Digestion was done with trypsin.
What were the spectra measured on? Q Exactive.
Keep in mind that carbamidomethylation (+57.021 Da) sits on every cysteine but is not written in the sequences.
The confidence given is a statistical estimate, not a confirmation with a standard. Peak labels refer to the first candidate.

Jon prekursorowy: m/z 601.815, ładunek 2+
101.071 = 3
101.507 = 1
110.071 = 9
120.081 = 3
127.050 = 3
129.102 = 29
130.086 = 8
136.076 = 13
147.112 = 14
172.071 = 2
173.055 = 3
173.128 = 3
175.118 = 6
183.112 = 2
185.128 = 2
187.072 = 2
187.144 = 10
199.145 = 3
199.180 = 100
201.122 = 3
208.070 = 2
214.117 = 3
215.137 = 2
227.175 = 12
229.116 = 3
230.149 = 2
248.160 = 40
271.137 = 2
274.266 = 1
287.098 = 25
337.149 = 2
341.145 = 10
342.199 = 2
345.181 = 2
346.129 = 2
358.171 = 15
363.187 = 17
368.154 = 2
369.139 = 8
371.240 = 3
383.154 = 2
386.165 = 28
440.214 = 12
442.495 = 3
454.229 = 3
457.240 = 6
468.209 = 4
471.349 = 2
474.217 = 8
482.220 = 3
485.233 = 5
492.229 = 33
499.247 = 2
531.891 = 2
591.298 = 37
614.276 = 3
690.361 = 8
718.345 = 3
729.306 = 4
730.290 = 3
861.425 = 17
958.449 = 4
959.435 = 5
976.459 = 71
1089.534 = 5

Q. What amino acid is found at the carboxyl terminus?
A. Lysine, symbol K.

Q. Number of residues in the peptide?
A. 11 residues long.

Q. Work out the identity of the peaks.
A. 129.102 -> y1-H2O, 130.086 -> y1-NH3, 147.112 -> y1, 172.071 -> int GN, 173.055 -> int DG, 199.145 -> int VV, 199.180 -> a2, 201.122 -> int LD-CO, 214.117 -> int NV, 227.175 -> b2, 229.116 -> int LD, 230.149 -> y2-H2O, 248.160 -> y2, 271.137 -> int GNV, 287.098 -> int DGN, 342.199 -> b3, 345.181 -> y3-H2O, 363.187 -> y3, 386.165 -> int DGNV, 474.217 -> y4-H2O, 492.229 -> y4, 591.298 -> y5, 690.361 -> y6, 861.425 -> y8, 958.449 -> y9-H2O, 959.435 -> y9-NH3, 976.459 -> y9, 1089.534 -> y10

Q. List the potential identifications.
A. ILDGNVVEDTK [0.99]

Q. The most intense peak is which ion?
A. The annotation at m/z 199.180 is a2, which stands for the first 2 residues (IL), charge 1+, minus CO.